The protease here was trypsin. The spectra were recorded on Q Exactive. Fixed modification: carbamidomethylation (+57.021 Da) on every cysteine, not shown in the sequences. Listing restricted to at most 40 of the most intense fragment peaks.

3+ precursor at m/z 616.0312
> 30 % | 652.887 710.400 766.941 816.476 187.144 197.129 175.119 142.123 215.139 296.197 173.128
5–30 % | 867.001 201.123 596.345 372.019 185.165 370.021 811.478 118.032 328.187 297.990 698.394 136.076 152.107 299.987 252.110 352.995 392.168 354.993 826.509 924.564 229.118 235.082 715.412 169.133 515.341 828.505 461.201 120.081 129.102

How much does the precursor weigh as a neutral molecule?
The value is 1845.072 Da, the product of (m/z − 1.00728) and 3.

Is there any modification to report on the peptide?
No.

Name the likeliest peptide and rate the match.
LTVLDLSYLLAEAIRR [0.99]

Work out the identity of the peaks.
652.887 = y11^2 | 710.400 = y12^2 | 766.941 = y13^2 | 816.476 = y14^2 | 187.144 = a2 | 197.129 = b2-18 | 175.119 = y1 | 215.139 = b2 | 296.197 = b3-18 | 173.128 = int. TV-28 | 867.001 = y15^2 | 201.123 = int. TV | 596.345 = y10^2 | 811.478 = y7-17 | 328.187 = int. VLD | 698.394 = y6-17 | 136.076 = imm(Y) | 924.564 = y8-17 | 229.118 = int. LD | 515.341 = y4 | 828.505 = y7